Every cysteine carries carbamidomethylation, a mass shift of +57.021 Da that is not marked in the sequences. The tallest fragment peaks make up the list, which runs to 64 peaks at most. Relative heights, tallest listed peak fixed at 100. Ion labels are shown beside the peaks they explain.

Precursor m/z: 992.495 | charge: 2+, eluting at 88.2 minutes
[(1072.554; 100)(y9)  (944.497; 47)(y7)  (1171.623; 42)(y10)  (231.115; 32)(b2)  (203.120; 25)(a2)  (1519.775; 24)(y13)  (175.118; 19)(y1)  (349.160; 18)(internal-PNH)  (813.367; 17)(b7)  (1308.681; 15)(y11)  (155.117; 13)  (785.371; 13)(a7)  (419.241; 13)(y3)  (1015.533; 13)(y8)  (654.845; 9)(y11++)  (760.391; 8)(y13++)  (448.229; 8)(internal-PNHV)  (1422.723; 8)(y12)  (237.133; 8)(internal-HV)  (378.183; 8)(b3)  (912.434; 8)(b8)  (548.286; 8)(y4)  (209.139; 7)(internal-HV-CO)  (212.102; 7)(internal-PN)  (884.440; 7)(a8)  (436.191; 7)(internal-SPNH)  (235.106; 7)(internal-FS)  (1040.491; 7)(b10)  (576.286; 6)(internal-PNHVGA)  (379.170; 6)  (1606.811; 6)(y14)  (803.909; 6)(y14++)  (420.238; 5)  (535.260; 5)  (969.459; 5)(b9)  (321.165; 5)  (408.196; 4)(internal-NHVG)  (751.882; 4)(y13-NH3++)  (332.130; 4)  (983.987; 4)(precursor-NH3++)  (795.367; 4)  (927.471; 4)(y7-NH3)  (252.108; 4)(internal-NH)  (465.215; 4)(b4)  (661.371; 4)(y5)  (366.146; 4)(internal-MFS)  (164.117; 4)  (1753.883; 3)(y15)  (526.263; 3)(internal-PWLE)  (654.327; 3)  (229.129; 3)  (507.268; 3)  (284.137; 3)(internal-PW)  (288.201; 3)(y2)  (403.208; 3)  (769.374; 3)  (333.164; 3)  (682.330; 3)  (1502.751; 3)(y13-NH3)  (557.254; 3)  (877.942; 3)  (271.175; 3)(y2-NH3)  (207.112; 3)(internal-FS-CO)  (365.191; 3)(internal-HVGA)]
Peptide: VMFSPNHVGAPWLEMIR (99%)
PTMs: none | Molecular formula: C91H138N24O22S2 | Calculated monoisotopic mass: 1982.9859 Da | Matched intensity: 88% | Backbone bonds with an ion: 14 of 16 | Protein match: Plastocyanin-like domain-containing protein (NITMOv2_3660, A0A0K2GHG0) | Location: 686-702

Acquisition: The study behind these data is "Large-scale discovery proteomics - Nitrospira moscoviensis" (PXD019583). The sample derives from Nitrospira moscoviensis. Enzymatic digestion was performed using trypsin. Note that the instrument was Q Exactive.